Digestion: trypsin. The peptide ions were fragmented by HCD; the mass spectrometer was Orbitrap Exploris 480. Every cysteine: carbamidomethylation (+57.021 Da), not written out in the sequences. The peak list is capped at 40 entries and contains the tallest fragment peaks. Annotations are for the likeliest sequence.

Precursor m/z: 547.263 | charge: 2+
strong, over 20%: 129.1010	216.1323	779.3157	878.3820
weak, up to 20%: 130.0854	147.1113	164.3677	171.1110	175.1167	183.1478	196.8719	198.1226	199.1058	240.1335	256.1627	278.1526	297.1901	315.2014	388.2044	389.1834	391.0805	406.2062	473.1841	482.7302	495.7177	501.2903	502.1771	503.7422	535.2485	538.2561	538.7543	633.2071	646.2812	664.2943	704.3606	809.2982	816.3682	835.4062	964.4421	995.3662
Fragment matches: 147.11: y1 +K; 278.15: y2 +M; 406.21: y3 +Q; 535.25: y4 +E; 664.29: y5 +E; 779.32: y6 +D; 878.38: y7 +V; 503.74: y8++ +K; 216.13: b2 +SK; 315.20: b3 +V; 816.37: b7; 129.10: y1-H2O; 130.09: y1-NH3; 389.18: y3-NH3; 646.28: y5-H2O; 198.12: b2-H2O; 199.11: b2-NH3; 297.19: b3-H2O; 538.26: parent-H2O++; 473.18: int(VDEE); 538.75: parent-H2O++ M+1
Matches:
1) SKVDEEQMK (99%)
Molecular formula: C44H76N12O18S
Calculated monoisotopic mass: 1092.5121 Da
Cleavages seen: 8 of 8
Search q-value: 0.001
From protein: X-ray repair cross-complementing protein 5 (XRCC5, P13010)
Location: 324-332